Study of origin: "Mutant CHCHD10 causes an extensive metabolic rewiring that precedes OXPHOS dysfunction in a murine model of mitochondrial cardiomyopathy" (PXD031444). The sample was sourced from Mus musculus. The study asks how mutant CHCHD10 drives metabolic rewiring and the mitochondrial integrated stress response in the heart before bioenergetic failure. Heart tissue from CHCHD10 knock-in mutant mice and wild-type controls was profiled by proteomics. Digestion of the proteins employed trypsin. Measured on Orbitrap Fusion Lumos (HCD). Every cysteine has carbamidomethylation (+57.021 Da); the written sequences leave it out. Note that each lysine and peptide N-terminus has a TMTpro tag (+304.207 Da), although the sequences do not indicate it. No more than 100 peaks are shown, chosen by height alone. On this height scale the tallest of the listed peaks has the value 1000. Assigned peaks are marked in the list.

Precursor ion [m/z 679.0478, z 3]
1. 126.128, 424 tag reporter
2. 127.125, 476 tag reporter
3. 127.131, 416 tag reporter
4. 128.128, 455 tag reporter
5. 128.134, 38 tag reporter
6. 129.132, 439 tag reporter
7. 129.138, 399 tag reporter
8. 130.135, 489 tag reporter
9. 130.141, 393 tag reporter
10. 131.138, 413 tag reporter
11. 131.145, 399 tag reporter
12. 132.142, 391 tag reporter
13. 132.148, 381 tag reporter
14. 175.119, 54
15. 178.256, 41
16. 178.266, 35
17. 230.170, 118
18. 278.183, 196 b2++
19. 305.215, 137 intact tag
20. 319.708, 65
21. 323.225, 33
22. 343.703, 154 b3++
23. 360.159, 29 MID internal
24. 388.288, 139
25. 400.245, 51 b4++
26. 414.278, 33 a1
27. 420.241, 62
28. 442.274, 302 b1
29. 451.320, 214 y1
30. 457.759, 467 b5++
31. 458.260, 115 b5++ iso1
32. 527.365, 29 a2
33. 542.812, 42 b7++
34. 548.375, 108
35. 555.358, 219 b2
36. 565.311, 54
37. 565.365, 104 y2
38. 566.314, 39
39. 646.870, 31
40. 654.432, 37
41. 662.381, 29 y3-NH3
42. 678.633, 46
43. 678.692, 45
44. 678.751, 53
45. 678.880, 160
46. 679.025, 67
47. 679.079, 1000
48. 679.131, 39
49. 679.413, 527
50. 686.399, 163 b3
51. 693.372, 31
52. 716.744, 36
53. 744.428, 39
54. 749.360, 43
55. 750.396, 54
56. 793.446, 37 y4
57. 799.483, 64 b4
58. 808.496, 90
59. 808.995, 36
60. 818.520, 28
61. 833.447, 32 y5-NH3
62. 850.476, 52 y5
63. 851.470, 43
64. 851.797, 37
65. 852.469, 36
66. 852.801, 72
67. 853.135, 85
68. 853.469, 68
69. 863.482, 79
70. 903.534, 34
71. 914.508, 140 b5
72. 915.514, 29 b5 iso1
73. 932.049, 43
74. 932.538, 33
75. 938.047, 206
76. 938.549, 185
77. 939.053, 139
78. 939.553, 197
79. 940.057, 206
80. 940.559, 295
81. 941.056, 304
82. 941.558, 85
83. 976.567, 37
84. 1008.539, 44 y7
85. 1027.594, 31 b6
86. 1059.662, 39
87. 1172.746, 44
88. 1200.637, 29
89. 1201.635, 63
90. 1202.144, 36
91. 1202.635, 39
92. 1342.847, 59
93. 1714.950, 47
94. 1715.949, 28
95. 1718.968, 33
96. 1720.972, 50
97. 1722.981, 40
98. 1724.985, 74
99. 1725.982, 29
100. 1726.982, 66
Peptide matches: {"HIMIDLGTGNNNK": 0.99}
Modified residues: only the fixed ones
Calculated mass: 2034.1177 Da
Cleavages seen: 11 of 12
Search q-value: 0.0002
Organism: Mus musculus
Order not fixed by the main ion series: none